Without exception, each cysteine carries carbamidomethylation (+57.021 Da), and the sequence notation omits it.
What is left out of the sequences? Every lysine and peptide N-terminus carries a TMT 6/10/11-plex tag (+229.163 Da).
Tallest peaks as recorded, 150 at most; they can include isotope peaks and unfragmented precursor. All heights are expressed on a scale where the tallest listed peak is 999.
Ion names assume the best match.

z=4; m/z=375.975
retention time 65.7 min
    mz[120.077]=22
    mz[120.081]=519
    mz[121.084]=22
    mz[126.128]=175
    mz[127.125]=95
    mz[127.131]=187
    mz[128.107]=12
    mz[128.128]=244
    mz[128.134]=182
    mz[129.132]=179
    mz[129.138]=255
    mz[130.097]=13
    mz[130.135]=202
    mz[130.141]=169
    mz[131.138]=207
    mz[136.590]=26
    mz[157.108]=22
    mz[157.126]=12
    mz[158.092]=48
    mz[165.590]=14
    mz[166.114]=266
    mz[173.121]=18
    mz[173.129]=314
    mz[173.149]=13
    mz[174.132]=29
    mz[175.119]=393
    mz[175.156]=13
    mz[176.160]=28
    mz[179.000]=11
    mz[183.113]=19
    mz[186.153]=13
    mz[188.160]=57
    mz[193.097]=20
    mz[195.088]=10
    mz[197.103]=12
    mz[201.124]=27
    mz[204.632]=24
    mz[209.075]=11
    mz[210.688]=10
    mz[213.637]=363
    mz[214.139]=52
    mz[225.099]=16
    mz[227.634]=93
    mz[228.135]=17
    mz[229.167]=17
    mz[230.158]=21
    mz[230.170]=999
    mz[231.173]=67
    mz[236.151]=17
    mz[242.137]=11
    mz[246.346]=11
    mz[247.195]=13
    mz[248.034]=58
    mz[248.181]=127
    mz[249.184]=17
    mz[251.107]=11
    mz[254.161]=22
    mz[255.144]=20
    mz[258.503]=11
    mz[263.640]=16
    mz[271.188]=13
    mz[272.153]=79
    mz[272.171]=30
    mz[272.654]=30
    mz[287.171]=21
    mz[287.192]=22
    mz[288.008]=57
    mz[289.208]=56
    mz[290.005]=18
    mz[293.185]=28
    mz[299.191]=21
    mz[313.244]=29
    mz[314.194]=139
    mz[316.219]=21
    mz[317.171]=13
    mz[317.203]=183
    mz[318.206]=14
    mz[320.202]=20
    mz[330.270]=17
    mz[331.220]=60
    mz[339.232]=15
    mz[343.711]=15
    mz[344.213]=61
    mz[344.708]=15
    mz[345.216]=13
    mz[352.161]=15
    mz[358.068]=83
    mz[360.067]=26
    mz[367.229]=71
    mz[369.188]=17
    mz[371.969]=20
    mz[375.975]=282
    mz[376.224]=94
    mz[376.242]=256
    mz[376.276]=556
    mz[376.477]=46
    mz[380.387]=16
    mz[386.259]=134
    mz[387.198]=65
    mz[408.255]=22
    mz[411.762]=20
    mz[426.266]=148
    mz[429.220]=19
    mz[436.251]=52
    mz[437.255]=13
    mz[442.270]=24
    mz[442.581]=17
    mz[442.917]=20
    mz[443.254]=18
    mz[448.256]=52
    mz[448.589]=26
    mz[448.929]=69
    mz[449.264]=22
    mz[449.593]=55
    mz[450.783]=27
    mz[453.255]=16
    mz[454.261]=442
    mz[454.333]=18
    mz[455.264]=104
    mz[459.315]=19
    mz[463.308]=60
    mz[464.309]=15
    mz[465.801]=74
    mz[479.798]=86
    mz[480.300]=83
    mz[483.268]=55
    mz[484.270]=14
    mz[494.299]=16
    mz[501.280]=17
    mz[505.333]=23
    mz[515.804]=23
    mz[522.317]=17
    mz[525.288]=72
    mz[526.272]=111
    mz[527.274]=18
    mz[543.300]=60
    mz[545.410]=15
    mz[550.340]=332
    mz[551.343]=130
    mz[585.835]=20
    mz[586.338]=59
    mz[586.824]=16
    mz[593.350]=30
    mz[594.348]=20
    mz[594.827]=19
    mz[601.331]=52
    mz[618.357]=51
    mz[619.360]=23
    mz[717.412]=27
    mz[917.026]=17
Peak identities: {"120.081": "imm. F", "121.084": "imm. F isotope", "126.128": "reporter ion", "127.125": "reporter ion", "127.131": "reporter ion", "128.128": "reporter ion", "128.134": "reporter ion", "129.132": "reporter ion", "129.138": "reporter ion", "130.135": "reporter ion", "130.141": "reporter ion", "131.138": "reporter ion", "157.108": "y1-H2O+", "158.092": "y1-NH3+", "166.114": "y2++", "175.119": "y1+", "227.634": "b2++", "228.135": "b2++ isotope", "230.170": "whole tag", "231.173": "whole tag isotope", "263.640": "y4-NH3++", "272.153": "y4++", "272.654": "y4++ isotope", "289.208": "a1+", "314.194": "y2-NH3+", "317.203": "b1+", "318.206": "b1+ isotope", "320.202": "b4+++", "331.220": "y2+", "369.188": "internal PDR", "375.975": "precursor++++", "376.224": "precursor++++ isotope", "376.477": "precursor++++ 2nd isotope", "426.266": "a2+", "429.220": "y3-NH3+", "436.251": "b2-H2O+", "437.255": "b2-H2O+ isotope", "442.270": "y5-NH3++", "450.783": "y5++", "454.261": "b2+", "455.264": "b2+ isotope", "479.798": "b4++", "480.300": "b4++ isotope", "505.333": "internal FK", "515.804": "y6-NH3++", "525.288": "y4-H2O+", "526.272": "y4-NH3+", "527.274": "y4-NH3+ isotope", "543.300": "y4+", "585.835": "b6++", "601.331": "b3+", "717.412": "internal FKPD"}
Candidates, best first:
#1 SHFKPDRR - 99%
PTMs: only the fixed ones
Formula: C61[13C]8H111N19[15N]2O16
Calculated monoisotopic mass: 1499.8727 Da
Intensity explained: 60%
Protein match: Secernin-3 (SCRN3, Q0VDG4)
Residues: 339-346
Precursor neutral mass: 1499.871 Da
Stretches of unproven order: P5-D6

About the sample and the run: The sample derives from Homo sapiens. The sample: material: lung tissue; clinical group: never-smoker lung adenocarcinoma without EGFR or ALK alteration; extract: tryptic peptides, high-pH reversed-phase fraction, global proteome; fraction: 14. Digest: trypsin. Tandem mass spectra were obtained on Q Exactive by means of HCD fragmentation.